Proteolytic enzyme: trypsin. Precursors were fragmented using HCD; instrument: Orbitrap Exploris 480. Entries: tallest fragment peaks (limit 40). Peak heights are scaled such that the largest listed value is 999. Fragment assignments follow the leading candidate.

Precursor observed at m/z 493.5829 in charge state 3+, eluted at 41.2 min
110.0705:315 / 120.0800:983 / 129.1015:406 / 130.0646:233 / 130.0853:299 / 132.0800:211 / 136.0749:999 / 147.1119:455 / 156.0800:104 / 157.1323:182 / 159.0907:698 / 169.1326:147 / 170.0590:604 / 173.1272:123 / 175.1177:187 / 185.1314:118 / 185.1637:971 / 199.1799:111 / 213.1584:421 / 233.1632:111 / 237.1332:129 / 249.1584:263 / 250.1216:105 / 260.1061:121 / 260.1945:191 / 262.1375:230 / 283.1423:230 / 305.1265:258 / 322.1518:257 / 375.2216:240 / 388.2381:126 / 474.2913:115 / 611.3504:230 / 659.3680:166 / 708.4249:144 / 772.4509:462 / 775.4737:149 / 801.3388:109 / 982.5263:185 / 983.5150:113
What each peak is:
147.1119 y1
262.1375 y2
375.2216 y3
474.2913 y4
611.3504 y5
982.5263 y9
129.1015 y1-H2O
130.0853 y1-NH3
322.1518 a2
185.1637 internal VI-CO
213.1584 internal VI
237.1332 internal VH
110.0705 imm H
120.0800 imm F
136.0749 imm Y
159.0907 imm W
Best candidate: WYFGTNVHVIDK
Reliability: 99%
Modifications: none | Monoisotopic mass: 1477.7354 Da | Precursor mass error: -5.8 ppm | Matched intensity: 60% | Bonds covered: 6 of 11 | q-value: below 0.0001 | Measured neutral mass: 1477.727 Da | Order not fixed by the main ion series: W1-F3, G4-V7